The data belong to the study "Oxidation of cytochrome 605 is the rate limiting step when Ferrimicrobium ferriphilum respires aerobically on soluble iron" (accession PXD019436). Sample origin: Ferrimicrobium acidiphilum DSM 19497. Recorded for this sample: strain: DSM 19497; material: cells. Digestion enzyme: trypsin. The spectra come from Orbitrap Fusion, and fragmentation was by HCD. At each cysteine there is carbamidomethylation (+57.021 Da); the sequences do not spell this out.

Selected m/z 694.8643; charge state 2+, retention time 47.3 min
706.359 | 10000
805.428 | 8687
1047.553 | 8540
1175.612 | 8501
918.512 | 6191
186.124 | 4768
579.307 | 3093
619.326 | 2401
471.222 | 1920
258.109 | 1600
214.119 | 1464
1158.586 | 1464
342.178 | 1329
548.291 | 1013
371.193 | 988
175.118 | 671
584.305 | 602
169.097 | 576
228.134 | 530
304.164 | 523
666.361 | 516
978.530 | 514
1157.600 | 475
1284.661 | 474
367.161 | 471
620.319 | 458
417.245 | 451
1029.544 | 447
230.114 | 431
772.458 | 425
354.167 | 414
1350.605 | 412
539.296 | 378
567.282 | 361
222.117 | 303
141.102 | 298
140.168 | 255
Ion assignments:
| m/z | ion |
|---|---|
| 175.118 | y1 |
| 304.164 | y2 |
| 417.245 | y3 |
| 548.291 | y4 |
| 619.326 | y5 |
| 706.359 | y6 |
| 805.428 | y7 |
| 918.512 | y8 |
| 1047.553 | y9 |
| 1175.612 | y10 |
| 214.119 | b2 |
| 342.178 | b3 |
| 471.222 | b4 |
| 584.305 | b5 |
| 1029.544 | y9-H2O |
| 1157.600 | y10-H2O |
| 1158.586 | y10-NH3 |
| 579.307 | y10-H2O(2+) |
| 567.282 | b5-NH3 |
| 186.124 | a2 |
| 228.134 | VQ internal |
| 230.114 | QE-CO internal |
| 258.109 | QE internal |
| 371.193 | QEL internal |
ID: NVQELVSAMLER, 99%
Modified residues: none; Monoisotopic mass: 1387.7129 Da; Bonds covered: 10 of 11; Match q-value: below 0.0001; From protein: chorismate mutase (aroH2, A0A0D8FRY2); Protein's organism: Ferrimicrobium acidiphilum